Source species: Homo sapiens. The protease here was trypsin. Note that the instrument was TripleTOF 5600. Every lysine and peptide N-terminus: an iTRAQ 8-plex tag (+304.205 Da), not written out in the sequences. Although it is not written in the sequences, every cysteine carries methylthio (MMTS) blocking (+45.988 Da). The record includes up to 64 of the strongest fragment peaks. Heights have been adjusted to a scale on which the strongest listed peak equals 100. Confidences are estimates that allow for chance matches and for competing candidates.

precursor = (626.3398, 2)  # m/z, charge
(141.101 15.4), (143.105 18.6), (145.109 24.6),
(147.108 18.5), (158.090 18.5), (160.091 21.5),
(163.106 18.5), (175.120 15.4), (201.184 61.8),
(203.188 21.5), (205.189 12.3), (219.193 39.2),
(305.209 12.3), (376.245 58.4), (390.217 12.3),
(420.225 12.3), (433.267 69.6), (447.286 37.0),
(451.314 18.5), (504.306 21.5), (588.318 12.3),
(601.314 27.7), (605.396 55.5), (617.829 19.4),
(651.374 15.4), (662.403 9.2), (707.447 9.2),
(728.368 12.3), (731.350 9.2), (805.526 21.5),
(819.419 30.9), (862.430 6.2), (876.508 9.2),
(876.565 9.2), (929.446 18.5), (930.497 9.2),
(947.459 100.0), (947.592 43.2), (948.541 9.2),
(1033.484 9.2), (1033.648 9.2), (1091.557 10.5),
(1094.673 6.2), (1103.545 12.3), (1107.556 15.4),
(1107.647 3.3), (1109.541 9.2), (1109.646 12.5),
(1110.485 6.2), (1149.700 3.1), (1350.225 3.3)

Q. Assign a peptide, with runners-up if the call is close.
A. QAFPNTNR (95%)

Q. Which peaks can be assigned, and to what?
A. y1 (175.120), y3 (390.217), y5 (601.314), y7 (819.419), b1 (433.267), b2 (504.306), b3 (651.374), y1-NH3 (158.090), y6-NH3 (731.350), p-NH3++ (617.829)

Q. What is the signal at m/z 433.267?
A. Identity of m/z 433.267: b1 - the first residue (Q), charge 1+.

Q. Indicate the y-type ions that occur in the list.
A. y1, y3, y5 and y7.